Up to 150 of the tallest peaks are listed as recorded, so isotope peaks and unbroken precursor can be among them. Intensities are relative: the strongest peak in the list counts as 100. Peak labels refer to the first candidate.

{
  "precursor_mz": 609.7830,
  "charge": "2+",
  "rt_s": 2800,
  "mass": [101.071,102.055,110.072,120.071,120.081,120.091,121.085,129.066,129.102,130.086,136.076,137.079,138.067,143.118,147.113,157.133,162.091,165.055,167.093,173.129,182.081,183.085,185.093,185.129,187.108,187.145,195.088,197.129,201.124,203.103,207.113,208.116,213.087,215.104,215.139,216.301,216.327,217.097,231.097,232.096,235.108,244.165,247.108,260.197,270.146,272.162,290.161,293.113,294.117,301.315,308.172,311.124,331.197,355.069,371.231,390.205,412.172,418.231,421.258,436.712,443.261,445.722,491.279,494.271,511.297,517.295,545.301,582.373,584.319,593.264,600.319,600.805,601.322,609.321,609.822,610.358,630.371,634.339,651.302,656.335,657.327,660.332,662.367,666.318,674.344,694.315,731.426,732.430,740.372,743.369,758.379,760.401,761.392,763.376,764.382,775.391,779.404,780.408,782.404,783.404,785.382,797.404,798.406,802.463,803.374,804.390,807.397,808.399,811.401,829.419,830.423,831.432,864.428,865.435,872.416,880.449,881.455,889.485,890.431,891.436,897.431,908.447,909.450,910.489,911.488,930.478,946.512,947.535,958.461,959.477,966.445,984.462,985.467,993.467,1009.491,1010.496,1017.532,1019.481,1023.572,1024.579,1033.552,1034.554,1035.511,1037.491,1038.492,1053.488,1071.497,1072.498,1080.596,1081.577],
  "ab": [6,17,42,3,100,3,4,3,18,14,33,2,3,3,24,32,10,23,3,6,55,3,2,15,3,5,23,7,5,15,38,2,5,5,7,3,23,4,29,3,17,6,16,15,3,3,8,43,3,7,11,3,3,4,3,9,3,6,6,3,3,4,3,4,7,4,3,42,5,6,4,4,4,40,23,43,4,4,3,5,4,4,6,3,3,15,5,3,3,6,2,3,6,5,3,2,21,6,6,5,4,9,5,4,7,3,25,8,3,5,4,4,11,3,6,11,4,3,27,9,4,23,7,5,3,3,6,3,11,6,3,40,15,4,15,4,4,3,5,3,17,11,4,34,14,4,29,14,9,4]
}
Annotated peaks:
y1 +Y 182.081
y2 +E 311.124
y3 +T 412.172
y6 +RTI 782.404
y7 +D 897.431
y8 +S 984.462
y9 +S 1071.497
b2 +FS 235.108
b5 +SDR 593.264
b6 +T 694.315
b7 +I 807.397
b8 +T 908.447
b9 +E 1037.491
y2-18 293.113
y8-18 966.445
y9-18 1053.488
b2-18 217.097
b8-18 890.431
b8-18^2+ 445.722
b9-18 1019.481
a2 207.113
a6 666.318
a7 779.404
a8 880.449
a9 1009.491
internal-TI-28 187.145
internal-TI-18 197.129
internal-TE-28 203.103
internal-TE-18 213.087
internal-TI 215.139
internal-TE 231.097
immonium E 102.055
immonium F 120.081
immonium Y 136.076
immonium F M+1 121.085
immonium Y M+1 137.079
y1 M+1 183.085
a2 M+1 208.116
y2-18 M+1 294.117
a7 M+1 780.408
y6 M+1 783.404
b7 M+1 808.399
a8 M+1 881.455
b8-18 M+1 891.436
b8 M+1 909.450
y8 M+1 985.467
a9 M+1 1010.496
b9 M+1 1038.492
y9 M+1 1072.498
Best candidate: FSSDRTITEY (99%)
Modifications: none
Intensity explained: 48%
Bonds covered: 9 of 9
Protein match: Glycogen phosphorylase, brain form (Pygb, Q8CI94)
Location: 812-821
Cleavage: one end was not made by the enzyme
Order not fixed by the main ion series: none

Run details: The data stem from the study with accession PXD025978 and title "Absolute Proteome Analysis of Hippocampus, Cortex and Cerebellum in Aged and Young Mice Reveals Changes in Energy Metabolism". The sample material stems from Mus musculus. Sample details: strain: C57BL/10J; extract: SDS lysate, MED FASP LysC and trypsin digest. Proteolysis: trypsin. Mass spectrometer: Q Exactive HF. Fragmentation method: HCD.